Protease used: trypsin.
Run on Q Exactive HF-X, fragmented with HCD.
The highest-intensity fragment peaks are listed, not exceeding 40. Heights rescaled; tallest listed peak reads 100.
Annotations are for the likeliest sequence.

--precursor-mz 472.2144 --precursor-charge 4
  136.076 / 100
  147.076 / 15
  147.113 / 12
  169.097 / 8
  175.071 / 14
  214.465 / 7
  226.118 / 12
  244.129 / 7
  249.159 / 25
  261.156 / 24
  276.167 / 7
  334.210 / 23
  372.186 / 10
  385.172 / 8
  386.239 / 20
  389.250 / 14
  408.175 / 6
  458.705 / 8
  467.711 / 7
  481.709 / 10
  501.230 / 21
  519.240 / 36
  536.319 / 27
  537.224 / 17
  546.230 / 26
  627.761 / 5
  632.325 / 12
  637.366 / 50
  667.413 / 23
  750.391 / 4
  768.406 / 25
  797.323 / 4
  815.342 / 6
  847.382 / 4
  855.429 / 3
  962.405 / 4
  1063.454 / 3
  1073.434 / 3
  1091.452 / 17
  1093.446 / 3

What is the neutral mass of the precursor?
Neutral mass = 4 × (m/z − 1.00728) = 1884.828 Da.

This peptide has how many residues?
It contains 15 residues.

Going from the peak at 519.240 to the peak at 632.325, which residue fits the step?
Subtraction gives 113.085, which matches the residue mass of leucine or isoleucine (L/I) (113.084).

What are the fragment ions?
y1: 147.11
y2: 261.16
y4: 519.24
y5: 632.33
b7: 815.34
b7^2: 408.18
b8: 962.41
b8^2: 481.71
b9: 1091.45
b9^2: 546.23
b10^2: 627.76
y2-NH3: 244.13
y3-H2O: 372.19
y4-H2O: 501.23
b9-H2O: 1073.43
b9-H2O^2: 537.22
a9: 1063.45
p-H2O^4: 467.71
imm(Y): 136.08

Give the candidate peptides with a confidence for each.
EDHGRGYFEYIEENK [99%]
Likely interfering peptide: SSMTFLTR (2+, m/z 471.74): b2 175.07, y2 276.17, y3 389.25, y4 536.32, y5 637.37, y6 768.41